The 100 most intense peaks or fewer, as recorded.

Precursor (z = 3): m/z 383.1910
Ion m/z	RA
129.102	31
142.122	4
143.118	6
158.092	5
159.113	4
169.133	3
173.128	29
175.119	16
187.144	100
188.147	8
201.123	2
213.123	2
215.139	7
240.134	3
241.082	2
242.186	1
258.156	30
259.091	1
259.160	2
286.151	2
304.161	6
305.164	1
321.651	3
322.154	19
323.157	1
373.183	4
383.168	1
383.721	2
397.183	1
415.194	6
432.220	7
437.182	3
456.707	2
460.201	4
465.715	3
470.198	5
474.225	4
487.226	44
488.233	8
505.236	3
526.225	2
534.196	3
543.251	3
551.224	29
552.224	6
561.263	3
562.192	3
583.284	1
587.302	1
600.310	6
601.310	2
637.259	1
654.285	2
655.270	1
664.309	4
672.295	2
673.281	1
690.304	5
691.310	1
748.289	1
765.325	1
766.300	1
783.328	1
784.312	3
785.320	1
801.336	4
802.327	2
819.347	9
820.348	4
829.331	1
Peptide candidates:
#1 SLKEEEQER 99%
Mods: none | Formula: C46H78N14O20 | Monoisotopic mass: 1146.5517 Da | Mass error: -0.4 ppm | Explained intensity: 32% | Bond coverage: 7 of 8 | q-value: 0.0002 | Stretches of unproven order: S1-L2
Peaks accounted for: 487.226 b8^2 | 173.128 a2 | 175.119 y1 | 819.347 y6 | 432.220 y3 | 415.194 y3-17 | 304.161 y2 | 158.092 y1-17 | 690.304 y5 | 801.336 y6-18 | 474.225 y7^2 | 820.348 y6 M+1 | 465.715 y7-17^2 | 561.263 y4 | 543.251 y4-18 | 802.327 y6-17 | 201.123 b2 | 672.295 y5-18 | 286.151 y2-18 | 587.302 b5 | 673.281 y5-17 | 305.164 y2 M+1 | 691.310 y5 M+1

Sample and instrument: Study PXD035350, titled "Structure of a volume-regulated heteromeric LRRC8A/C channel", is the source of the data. The study covers Homo sapiens and Mus musculus. Protein cleavage by trypsin. Mass spectrometer: Orbitrap Exploris 480.